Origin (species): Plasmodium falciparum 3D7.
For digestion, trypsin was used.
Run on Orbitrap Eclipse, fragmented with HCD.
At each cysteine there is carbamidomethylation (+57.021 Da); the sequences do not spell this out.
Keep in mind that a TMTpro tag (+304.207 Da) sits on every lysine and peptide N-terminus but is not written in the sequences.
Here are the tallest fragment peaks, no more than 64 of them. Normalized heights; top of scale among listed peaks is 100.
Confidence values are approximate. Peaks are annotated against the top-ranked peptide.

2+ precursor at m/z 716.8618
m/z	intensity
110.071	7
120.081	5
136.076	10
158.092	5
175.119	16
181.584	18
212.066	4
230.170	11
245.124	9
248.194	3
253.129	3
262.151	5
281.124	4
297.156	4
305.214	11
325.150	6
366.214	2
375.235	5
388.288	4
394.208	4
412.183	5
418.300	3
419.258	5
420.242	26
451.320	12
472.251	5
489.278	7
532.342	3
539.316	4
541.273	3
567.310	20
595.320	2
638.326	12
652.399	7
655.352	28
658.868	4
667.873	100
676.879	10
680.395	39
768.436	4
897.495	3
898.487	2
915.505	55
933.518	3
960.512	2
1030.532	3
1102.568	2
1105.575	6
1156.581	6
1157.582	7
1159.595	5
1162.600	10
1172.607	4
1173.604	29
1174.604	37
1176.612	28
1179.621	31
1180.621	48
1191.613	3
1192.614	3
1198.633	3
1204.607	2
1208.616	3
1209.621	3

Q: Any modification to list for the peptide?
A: Yes, namely phosphorylation on S5.

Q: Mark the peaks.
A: 120.08 [F immonium], 158.09 [y1-NH3], 175.12 [y1], 245.12 [y2-NH3], 262.15 [y2], 305.21 [tag ion], 375.24 [y3], 420.24 [b1], 472.25 [y4-NH3], 489.28 [y4], 539.32 [a2], 567.31 [b2], 652.40 [a3], 655.35 [y6-H3PO4], 667.87 [prec-H3PO4^2+], 680.40 [b3], 768.44 [y7-H3PO4], 915.51 [y8-H3PO4], 960.51 [b6-H3PO4]

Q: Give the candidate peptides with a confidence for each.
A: DFLPS[Phospho]NLSR
Conf.: 99%
Close rivals: none close

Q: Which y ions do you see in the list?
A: y1, y2, y3 and y4.

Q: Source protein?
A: Kelch protein K13 (PF3D7_1343700, Q8IDQ2), residues 93 to 101.